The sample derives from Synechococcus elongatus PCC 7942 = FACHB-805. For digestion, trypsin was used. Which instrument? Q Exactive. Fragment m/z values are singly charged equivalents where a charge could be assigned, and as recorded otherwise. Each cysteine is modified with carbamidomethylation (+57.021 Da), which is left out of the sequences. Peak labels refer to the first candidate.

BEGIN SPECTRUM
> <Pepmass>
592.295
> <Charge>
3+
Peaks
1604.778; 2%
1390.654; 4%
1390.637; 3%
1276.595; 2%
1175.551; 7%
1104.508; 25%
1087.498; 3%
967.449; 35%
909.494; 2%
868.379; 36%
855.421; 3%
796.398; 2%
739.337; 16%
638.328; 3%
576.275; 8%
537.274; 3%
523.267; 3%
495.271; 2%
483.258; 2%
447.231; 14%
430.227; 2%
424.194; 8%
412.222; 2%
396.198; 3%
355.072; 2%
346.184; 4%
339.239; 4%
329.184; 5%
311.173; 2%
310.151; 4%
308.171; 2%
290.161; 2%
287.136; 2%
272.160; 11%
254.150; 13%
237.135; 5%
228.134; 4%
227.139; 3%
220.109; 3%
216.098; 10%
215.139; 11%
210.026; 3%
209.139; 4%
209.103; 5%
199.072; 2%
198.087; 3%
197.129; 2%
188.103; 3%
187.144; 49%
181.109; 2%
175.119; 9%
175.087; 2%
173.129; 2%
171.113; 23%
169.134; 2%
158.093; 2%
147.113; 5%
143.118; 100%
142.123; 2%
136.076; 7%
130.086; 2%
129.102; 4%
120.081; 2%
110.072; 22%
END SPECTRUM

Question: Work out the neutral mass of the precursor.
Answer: 1773.863 Da, which is the difference m/z − 1.00728 multiplied by 3.

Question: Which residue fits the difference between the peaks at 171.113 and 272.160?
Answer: It works out to 101.047, which fits threonine (T) (residue mass 101.048).

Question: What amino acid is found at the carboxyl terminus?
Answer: Residue: arginine (R).

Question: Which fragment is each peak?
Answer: 143.118 is a2 | 187.144 is int IT-CO | 868.379 is y7 | 967.449 is y8 | 1104.508 is y9 | 171.113 is b2 | 110.072 is imm H | 739.337 is y6 | 447.231 is y4 | 254.150 is b3-H2O | 215.139 is int IT | 272.160 is b3 | 216.098 is int NT | 175.119 is y1 | 424.194 is int NTAH | 576.275 is y5 | 136.076 is imm Y | 1175.551 is y10 | 237.135 is int HV | 209.103 is int AH | 329.184 is int TIN | 209.139 is int HV-CO | 310.151 is int TAH | 346.184 is y3 | 228.134 is int IN | 198.087 is int NT-H2O | 188.103 is int NT-CO | 1390.637 is y12 | 1604.778 is y14 | 311.173 is int TIN-H2O | 158.093 is y1-NH3 | 308.171 is int AHV | 430.227 is int TINT | 1276.595 is y11 | 197.129 is int IT-H2O | 287.136 is int NTA | 181.109 is int AH-CO

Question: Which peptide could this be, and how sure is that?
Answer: GITINTAHVEYETGNR (secure)

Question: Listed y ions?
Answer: y1, y3, y4, y5, y6, y7, y8, y9, y10, y11, y12 and y14.